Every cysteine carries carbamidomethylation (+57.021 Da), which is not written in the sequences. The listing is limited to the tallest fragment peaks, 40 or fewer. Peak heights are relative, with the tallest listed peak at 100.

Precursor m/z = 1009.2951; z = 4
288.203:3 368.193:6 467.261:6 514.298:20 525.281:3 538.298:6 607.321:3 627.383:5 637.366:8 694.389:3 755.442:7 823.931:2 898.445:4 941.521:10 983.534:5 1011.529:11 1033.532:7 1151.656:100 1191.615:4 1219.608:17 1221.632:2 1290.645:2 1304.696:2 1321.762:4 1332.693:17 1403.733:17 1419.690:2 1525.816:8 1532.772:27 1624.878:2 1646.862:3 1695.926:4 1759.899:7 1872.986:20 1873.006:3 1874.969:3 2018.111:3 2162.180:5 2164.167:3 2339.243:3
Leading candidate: LQVEHPVTEWIAEINLPAAQVAVGM(ox)GIPLWQIPEIR
Probability: 50%
Other candidates: LQVEHPVTEWIAEINLPAAQVAVGM(ox)GIPLWQIPELR, probability 50%
Fragment matches (best match):
288.203 3 y2+
368.193 6 internal PAAQ
467.261 6 internal PAAQV
514.298 20 y4+
525.281 3 internal PLWQ
538.298 6 internal PAAQVA
607.321 3 b5+
627.383 5 y5+
637.366 8 ?
694.389 3 ?
755.442 7 y6+
823.931 2 ?
898.445 4 ?
941.521 10 y7+
983.534 5 ?
1011.529 11 ?
1033.532 7 b9+
1151.656 100 y9+
1191.615 4 a10+
1219.608 17 b10+
1221.632 2 ?
1290.645 2 ?
1304.696 2 a11+
1321.762 4 y11+
1332.693 17 b11+
1403.733 17 b12+
1419.690 2 ?
1525.816 8 y13+
1532.772 27 b13+
1624.878 2 y14+
1646.862 3 ?
1695.926 4 y15+
1759.899 7 b15+
1872.986 20 b16+
1873.006 3 ?
1874.969 3 ?
2018.111 3 ?
2162.180 5 y20+
2164.167 3 ?
2339.243 3 b21+

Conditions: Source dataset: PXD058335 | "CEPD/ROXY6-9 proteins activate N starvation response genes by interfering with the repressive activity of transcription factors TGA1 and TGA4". Sampled organism(s): Arabidopsis thaliana. The sample: strain: Col-0; material: root; treatment: biotin 150 µM, 1 h; extract: streptavidin pull-down of biotinylated proteins. Digestion enzyme: trypsin. Note that the instrument was Q Exactive HF. The software merged each recognised isotope cluster into one peak at charge 1.